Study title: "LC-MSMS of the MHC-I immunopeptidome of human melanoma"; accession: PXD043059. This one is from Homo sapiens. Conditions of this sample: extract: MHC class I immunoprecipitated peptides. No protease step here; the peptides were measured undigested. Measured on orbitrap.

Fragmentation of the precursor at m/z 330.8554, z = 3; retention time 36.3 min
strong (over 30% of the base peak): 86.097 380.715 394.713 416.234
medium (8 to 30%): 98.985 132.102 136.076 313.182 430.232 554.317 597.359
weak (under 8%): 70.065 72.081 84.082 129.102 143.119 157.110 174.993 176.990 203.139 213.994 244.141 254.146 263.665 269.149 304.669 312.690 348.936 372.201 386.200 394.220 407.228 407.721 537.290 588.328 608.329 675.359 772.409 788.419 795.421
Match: RSPGRAYAL (99%)
Formula: C43H71N15O12
Precursor error: +3.7 ppm
Share of listed intensity explained: 46%
Protein: Desmoglein-2 (DSG2, Q14126)
Residues: 3-11
Protein's organism: Homo sapiens
Precursor neutral mass: 989.544 Da
Residues the ladder does not order: R1-S2, P3-R5
Fragment assignments: 70.07 immonium P, 86.10 immonium L/I, 132.10 y1, 136.08 immonium Y, 203.14 y2, 244.14 b2, 269.15 b5-NH3²⁺, 304.67 b6-NH3²⁺, 313.18 b6²⁺, 386.20 b7-NH3²⁺, 394.71 b7²⁺, 430.23 b8²⁺, 537.29 b5-NH3, 554.32 b5, 608.33 b6-NH3, 788.42 b7